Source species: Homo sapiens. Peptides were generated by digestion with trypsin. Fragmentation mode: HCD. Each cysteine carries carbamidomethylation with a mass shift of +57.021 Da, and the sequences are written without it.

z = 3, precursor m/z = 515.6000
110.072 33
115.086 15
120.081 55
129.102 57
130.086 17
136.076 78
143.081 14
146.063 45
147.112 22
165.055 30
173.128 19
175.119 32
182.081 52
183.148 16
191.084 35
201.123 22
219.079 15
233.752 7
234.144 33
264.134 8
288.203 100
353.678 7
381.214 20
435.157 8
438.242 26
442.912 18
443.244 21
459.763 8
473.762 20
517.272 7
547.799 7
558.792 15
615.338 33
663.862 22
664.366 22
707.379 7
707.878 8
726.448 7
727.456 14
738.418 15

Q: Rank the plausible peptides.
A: MSPIERLEHAFSK
Assignment confidence: firm

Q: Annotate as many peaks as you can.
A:
| m/z | ion |
|---|---|
| 129.10 | y1-H2O |
| 120.08 | Imm-F |
| 191.08 | a2 |
| 110.07 | Imm-H |
| 615.34 | y10(2+) |
| 234.14 | y2 |
| 664.37 | y11(2+)+i |
| 663.86 | y11(2+) |
| 147.11 | y1 |
| 443.24 | y11(3+)+i |
| 381.21 | y3 |
| 442.91 | y11(3+) |
| 130.09 | y1-NH3 |
| 219.08 | b2 |
| 738.42 | internal-PIERLE |
| 558.79 | y9(2+) |
| 707.88 | y12(2+)+i |
| 707.38 | y12(2+) |